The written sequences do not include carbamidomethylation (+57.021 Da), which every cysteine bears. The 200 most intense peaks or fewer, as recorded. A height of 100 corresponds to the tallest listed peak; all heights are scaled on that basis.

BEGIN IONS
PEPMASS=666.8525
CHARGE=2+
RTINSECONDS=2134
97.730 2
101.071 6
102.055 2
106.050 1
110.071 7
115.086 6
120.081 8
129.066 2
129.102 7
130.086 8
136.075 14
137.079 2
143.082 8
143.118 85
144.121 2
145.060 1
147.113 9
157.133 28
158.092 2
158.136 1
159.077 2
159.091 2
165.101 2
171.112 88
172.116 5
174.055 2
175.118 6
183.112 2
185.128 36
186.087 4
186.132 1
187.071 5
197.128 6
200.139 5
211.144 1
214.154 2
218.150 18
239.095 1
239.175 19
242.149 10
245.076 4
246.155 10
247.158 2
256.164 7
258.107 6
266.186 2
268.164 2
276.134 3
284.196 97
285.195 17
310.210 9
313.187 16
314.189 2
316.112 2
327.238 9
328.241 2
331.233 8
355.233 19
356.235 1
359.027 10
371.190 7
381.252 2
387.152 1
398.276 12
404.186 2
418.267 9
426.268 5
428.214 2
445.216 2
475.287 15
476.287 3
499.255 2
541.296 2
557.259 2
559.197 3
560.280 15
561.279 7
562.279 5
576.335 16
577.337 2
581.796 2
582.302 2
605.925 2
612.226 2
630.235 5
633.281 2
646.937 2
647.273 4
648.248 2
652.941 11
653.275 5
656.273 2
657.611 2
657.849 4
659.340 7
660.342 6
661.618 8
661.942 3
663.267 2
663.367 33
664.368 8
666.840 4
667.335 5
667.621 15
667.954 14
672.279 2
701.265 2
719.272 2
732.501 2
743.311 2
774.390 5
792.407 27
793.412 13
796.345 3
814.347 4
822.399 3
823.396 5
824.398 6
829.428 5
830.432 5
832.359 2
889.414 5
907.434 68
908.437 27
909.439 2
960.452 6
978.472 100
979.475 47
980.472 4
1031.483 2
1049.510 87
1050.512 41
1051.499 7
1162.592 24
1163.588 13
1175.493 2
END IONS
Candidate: GILAADESTGSIAK (99%)
Molecular formula: C56H97N15O22; Error: -2.1 ppm; Intensity explained: 74%; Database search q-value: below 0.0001; Organism: Homo sapiens; Order not shown by the fragments: G1-I2
What each peak is: 147.11 [y1], 218.15 [y2], 331.23 [y3], 418.27 [y4], 475.29 [y5], 576.34 [y6], 663.37 [y7], 792.41 [y8], 907.43 [y9], 978.47 [y10], 1049.51 [y11], 1162.59 [y12], 581.80 [y12(2+)], 171.11 [b2], 284.20 [b3], 355.23 [b4], 426.27 [b5], 541.30 [b6], 129.10 [y1-18], 130.09 [y1-17], 200.14 [y2-18], 774.39 [y8-18], 445.22 [y9-18(2+)], 960.45 [y10-18], 266.19 [b3-18], 143.12 [a2], 327.24 [a4], 398.28 [a5], 657.85 [precursor-18(2+)], 115.09 [internal AA-28], 143.08 [internal AA], 145.06 [internal GS], 157.13 [internal LA-28], 159.08 [internal TG], 185.13 [internal LA], 187.07 [internal AD], 245.08 [internal DE], 256.16 [internal LAA], 258.11 [internal AAD], 316.11 [internal ADE], 371.19 [internal LAAD], 387.15 [internal AADE], 102.06 [immonium E], 144.12 [a2 iso1], 158.14 [internal LA-28 iso1], 172.12 [b2 iso1], 186.13 [internal LA iso1], 328.24 [a4 iso1], 356.24 [b4 iso1], 476.29 [y5 iso1], 577.34 [y6 iso1], 582.30 [y12(2+) iso1], 664.37 [y7 iso1], 793.41 [y8 iso1], 908.44 [y9 iso1], 909.44 [y9 iso2], 979.48 [y10 iso1], 980.47 [y10 iso2], 1050.51 [y11 iso1], 1163.59 [y12 iso1]

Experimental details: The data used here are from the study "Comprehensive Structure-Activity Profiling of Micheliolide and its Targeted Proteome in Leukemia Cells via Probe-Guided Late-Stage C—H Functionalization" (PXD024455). Taxonomy: Homo sapiens. Proteins were subjected to digestion with trypsin. Instrument: Q Exactive Plus; fragmentation: HCD.